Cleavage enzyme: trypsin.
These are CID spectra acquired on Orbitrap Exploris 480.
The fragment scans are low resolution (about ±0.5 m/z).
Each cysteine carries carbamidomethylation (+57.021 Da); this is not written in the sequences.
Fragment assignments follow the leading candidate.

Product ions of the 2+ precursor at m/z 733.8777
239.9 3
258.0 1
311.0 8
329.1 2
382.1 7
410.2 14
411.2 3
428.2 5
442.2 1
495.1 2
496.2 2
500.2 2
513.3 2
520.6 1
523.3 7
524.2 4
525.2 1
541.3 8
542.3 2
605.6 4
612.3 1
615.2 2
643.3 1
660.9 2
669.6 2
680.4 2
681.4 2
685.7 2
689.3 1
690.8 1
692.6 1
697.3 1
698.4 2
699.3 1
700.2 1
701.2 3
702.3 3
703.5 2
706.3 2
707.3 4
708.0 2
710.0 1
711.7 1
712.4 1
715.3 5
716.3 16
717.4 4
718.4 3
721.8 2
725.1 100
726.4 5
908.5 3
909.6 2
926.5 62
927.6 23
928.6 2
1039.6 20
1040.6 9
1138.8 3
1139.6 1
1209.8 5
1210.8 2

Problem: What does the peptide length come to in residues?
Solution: Residue count: 13.

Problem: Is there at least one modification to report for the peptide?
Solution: Negative.

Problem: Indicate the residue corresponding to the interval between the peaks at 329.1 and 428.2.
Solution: The step is 99.1; valine (V) has residue mass 99.1 and matches it.

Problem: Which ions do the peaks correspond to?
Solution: b3 329.1, b4-H2O 410.2, b4 428.2, b5-H2O 523.3, b5 541.3, b5 isotope 542.3, y11 2+ 605.6, y12 2+ 669.6, y6-H2O 698.4, y6-H2O isotope 699.3, y6 716.3, y6 isotope 717.4, prec-H2O 2+ 725.1, y8-H2O 908.5, y8 926.5, y8 isotope 927.6, y9 1039.6, y9 isotope 1040.6, y10 1138.8, y10 isotope 1139.6, y11 1209.8, y11 isotope 1210.8

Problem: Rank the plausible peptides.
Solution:
  EQAVIPLTDSEHK | 99%

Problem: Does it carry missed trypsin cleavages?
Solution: It has none.

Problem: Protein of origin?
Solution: OTU domain-containing protein 7A (Otud7a, Q8R554), residues 385 to 397 (shared; other genes: 1).

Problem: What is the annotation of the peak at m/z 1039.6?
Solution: mz=1039.6; ion=y9; description=the last 9 residues (IPLTDSEHK), charge 1+

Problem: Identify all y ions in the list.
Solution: y6, y8, y9, y10, y11 and y12.